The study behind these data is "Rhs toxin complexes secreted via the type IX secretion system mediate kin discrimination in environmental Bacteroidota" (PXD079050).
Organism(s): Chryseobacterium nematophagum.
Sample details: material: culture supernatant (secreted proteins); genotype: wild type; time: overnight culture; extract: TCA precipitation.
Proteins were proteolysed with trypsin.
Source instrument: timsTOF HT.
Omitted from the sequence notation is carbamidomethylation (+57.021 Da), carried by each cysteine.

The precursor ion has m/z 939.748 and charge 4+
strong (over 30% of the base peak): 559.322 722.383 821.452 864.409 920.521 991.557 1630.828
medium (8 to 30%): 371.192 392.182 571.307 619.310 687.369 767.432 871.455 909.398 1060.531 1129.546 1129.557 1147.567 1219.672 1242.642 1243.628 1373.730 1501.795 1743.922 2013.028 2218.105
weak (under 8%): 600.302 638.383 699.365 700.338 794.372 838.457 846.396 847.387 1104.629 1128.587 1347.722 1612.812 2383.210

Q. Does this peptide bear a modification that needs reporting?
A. No reportable modification.

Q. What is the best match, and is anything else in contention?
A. YVELNSSAPVSILQEIYGTTATAQDIAVVYPSSLR, probability 99%

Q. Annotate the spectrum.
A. 371.192: internal LQE, 392.182: b3, 559.322: y5, 619.310: b5, 638.383: internal PVSILQ, 722.383: y6, 821.452: y7, 846.396: b8-H2O, 847.387: b8-NH3, 864.409: b8, 920.521: y8, 991.557: y9, 1060.531: b10, 1104.629: y10, 1129.557: b11-H2O, 1147.567: b11, 1219.672: y11, 1242.642: b12-H2O, 1243.628: b12-NH3, 1347.722: y12, 1373.730: b13, 1501.795: b14, 1612.812: b15-H2O, 1630.828: b15, 1743.922: b16, 2013.028: y19, 2383.210: y22

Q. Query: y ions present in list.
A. y5, y6, y7, y8, y9, y10, y11, y12, y19 and y22.

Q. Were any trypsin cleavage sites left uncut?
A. None present.

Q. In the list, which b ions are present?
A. b3, b5, b8, b10, b11, b13, b14, b15 and b16.

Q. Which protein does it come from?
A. GEVED domain-containing protein (D1632_15945, A0A3M7LAN5), residues 1751 to 1785.